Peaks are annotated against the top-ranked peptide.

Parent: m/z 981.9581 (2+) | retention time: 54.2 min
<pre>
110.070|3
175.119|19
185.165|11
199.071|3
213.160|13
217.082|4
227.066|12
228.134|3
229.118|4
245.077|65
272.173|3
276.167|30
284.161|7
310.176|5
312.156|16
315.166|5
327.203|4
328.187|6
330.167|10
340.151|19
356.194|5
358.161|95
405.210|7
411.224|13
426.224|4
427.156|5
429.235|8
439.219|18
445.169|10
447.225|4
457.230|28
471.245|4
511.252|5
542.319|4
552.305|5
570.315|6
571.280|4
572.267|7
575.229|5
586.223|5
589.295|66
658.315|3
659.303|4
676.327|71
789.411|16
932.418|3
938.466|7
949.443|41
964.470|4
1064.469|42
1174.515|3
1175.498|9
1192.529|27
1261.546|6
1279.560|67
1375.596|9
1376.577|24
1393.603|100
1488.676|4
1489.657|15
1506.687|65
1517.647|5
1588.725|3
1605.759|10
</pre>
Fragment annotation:
1393.603 y12
358.161 b3
676.327 y6
1279.560 y11
589.295 y5
245.077 b2
1506.687 y13
1064.469 y9
949.443 y8
276.167 y2
457.230 b4
1192.529 y10
1376.577 y12-NH3
175.119 y1
340.151 b3-H2O
439.219 b4-H2O
789.411 y7
1489.657 y13-NH3
213.160 internal-IV
227.066 b2-H2O
185.165 internal-IV-CO
1605.759 y14
445.169 internal-NSQN[+0.9840]
330.167 a3
1375.596 y12-H2O
1175.498 y10-NH3
429.235 a4
572.267 y5-NH3
405.210 y3
328.187 internal-DIV
1261.546 y11-H2O
570.315 b5
315.166 internal-LNS
552.305 b5-H2O
217.082 a2
659.303 y6-NH3
327.203 internal-VLN
571.280 y5-H2O
1488.676 y13-H2O
229.118 internal-DI
542.319 a5
1174.515 b10
1588.725 y14-NH3
932.418 y8-NH3
228.134 internal-LN
658.315 y6-H2O
Peptide candidates:
1. EDIVLNSQN[+0.9840]C[+57.0215]ISPSETR - confident
Mods: deamidation on N9 and carbamidomethylation on C10 | Chemical formula: C79H131N23O33S | Precursor error: +0.8 ppm | Intensity explained: 91% | Bonds covered: 14 of 16 | Source protein: Uridylate-specific endoribonuclease (ENDOU, P21128) | Residues: 159-175 | Protein's organism: Homo sapiens | Observed mass: 1961.902 Da | Order not fixed by the main ion series: E1-D2, P13-S14

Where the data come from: The specimen is from Homo sapiens. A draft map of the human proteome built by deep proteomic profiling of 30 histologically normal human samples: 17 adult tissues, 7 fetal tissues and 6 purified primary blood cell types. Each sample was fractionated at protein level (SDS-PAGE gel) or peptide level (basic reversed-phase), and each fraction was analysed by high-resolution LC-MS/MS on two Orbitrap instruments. Experimental condition: clinical group: histologically normal; time: fetal; material: placenta; extract: basic reversed-phase peptide fractionation; method: basic reversed-phase fractionation, LTQ Orbitrap Elite; fraction: 09. Protease used: trypsin. Fragmentation technique: HCD.